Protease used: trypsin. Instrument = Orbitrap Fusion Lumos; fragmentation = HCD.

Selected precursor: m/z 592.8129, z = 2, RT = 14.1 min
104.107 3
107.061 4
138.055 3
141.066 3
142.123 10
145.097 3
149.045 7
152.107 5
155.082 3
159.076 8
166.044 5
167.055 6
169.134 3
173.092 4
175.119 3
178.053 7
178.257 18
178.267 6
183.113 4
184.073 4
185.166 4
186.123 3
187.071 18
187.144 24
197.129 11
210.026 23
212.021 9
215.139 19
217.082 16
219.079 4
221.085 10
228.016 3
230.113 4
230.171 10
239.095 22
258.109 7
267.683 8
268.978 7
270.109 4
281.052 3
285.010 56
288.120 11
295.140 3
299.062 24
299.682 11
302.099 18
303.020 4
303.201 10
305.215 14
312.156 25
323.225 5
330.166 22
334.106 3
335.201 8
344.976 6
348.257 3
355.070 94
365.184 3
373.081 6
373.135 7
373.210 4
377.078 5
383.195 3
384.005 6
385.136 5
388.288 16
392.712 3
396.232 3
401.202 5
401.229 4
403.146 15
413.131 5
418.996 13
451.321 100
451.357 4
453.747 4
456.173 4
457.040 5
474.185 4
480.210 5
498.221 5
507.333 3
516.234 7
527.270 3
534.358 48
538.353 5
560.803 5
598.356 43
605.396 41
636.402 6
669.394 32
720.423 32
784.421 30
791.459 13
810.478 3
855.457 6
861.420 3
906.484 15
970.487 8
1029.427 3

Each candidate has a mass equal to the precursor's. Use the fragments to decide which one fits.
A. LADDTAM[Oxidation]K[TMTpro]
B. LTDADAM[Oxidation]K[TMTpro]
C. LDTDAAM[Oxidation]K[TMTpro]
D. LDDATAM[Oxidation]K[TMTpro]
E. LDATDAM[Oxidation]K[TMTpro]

(B)
b and y ions matched in the spectrum: 4 for A, 11 for B, 6 for C, 4 for D and 7 for E.

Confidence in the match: secure, 99%
What each peak is: 187.144 [a_2+], 197.129 [b_2-H2O+], 215.139 [b_2+], 258.109 [ADA internal], 270.109 [TDA-H2O internal], 288.120 [TDA internal], 302.099 [DAD internal], 305.215 [tag ion], 312.156 [b_3-H2O+], 330.166 [b_3+], 334.106 [DAM[Oxidation] internal], 373.135 [DADA internal], 373.210 [a_4+], 383.195 [b_4-H2O+], 392.712 [y_4++], 401.202 [b_4+], 403.146 [TDAD internal], 451.321 [y_1+], 498.221 [b_5-H2O+], 516.234 [b_5+], 527.270 [y_7-H2O++], 534.358 [y_2-CH4SO+], 598.356 [y_2+], 605.396 [y_3-CH4SO+], 669.394 [y_3+], 720.423 [y_4-CH4SO+], 784.421 [y_4+], 791.459 [y_5-CH4SO+], 855.457 [y_5+], 906.484 [y_6-CH4SO+], 970.487 [y_6+]